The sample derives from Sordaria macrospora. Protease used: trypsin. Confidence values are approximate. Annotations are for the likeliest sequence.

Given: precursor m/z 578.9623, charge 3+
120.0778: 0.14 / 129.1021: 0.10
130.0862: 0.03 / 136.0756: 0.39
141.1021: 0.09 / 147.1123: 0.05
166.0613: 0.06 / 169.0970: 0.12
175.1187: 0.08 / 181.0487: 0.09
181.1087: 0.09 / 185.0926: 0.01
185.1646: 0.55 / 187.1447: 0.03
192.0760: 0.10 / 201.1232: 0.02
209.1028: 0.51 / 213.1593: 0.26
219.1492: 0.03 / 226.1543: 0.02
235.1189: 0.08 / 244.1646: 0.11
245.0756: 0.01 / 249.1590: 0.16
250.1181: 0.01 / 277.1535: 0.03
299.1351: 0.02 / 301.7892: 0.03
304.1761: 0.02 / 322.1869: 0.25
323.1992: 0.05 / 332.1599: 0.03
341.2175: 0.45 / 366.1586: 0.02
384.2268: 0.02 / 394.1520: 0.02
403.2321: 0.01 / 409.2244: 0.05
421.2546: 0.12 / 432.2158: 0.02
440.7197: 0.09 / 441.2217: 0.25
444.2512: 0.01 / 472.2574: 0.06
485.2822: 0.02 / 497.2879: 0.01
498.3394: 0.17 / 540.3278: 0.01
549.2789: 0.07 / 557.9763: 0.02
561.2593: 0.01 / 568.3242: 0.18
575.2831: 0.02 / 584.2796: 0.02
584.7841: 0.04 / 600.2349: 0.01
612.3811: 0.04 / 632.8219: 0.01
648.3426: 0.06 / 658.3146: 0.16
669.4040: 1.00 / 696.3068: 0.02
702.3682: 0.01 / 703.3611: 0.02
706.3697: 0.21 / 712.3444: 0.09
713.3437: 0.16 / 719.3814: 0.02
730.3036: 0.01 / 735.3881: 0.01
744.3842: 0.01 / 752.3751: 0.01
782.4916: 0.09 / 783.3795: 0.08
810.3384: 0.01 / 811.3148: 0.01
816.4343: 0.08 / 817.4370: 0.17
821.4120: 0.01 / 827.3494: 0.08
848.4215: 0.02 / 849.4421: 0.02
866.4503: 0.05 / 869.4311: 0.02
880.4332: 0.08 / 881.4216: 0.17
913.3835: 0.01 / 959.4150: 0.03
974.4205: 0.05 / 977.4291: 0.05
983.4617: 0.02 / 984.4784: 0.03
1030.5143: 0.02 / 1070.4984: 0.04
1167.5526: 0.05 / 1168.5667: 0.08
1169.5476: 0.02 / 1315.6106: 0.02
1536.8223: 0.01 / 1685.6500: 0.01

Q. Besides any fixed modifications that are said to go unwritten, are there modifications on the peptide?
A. No.

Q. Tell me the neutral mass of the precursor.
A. 1733.865 Da. Working: subtract the proton mass 1.00728 from the m/z, then multiply by 3.

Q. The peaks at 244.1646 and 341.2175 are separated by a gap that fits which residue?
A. A gap of 97.0529 fits proline (P), residue mass 97.0528.

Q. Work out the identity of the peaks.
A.
y1 +K	147.1123
y2 +P	244.1646
y3 +P	341.2175
y4 +M	472.2574
y6 +PH	706.3697
y7 +Y	869.4311
y9 +SN	1070.4984
y10 +P	1167.5526
y10++	584.2796
b2 +AH	209.1028
b3 +L	322.1869
b4 +V	421.2546
b5 +F	568.3242
b8 +PSN	866.4503
y1-H2O	129.1021
y1-NH3	130.0862
y2-H2O	226.1543
y10-H2O++	575.2831
b3-H2O	304.1761
a2	181.1087
a5	540.3278
int. PSN	299.1351
int. FPS	332.1599
int. PHM	366.1586
int. HLVF	497.2879
int. PSNYPH	696.3068
Y immonium	136.0756

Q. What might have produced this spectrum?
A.
1) AHLVFPSNYPHMPPK (confidence 99%)

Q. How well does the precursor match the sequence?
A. The computed m/z is 578.9643; the error is therefore -3.5 ppm.

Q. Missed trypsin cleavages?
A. No missed cleavages.